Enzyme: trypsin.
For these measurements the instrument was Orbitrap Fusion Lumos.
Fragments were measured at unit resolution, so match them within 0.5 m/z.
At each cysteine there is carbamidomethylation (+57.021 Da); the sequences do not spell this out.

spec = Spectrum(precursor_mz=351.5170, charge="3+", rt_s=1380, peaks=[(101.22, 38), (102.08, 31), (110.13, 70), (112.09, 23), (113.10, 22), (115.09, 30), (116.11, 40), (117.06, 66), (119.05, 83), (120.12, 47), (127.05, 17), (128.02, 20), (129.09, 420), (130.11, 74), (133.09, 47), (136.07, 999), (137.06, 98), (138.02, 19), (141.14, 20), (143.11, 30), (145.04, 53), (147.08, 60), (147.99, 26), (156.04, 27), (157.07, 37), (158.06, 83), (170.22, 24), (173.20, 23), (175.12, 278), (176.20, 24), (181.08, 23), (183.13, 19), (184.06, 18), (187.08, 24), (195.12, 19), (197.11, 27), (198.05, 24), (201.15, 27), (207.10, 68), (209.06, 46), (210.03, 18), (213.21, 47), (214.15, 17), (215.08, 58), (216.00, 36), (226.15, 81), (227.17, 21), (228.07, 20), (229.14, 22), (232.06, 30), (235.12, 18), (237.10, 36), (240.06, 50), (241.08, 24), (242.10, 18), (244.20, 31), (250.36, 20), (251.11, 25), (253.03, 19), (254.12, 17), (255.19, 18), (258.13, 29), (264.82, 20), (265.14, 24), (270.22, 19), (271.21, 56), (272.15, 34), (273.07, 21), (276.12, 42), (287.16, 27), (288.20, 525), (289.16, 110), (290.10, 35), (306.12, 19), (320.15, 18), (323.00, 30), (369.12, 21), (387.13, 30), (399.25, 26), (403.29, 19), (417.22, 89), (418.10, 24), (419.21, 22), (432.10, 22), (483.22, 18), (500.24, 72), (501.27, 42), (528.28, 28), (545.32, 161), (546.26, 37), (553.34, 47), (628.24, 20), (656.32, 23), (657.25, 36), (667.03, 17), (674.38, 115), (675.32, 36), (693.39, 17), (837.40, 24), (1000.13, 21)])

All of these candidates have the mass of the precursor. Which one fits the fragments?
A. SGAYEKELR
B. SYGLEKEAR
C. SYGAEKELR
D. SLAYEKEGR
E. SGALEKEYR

A, SGAYEKELR.

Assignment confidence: confident
Annotation:
ion	m/z
y1	175.12
y2	288.20
y3	417.22
y4	545.32
y5	674.38
y6	837.40
b2	145.04
y1-H2O	157.07
y1-NH3	158.06
y2-NH3	271.21
y3-H2O	399.25
a2	117.06
imm(Y)	136.07
y3+i	418.10
y4+i	546.26
y5+i	675.32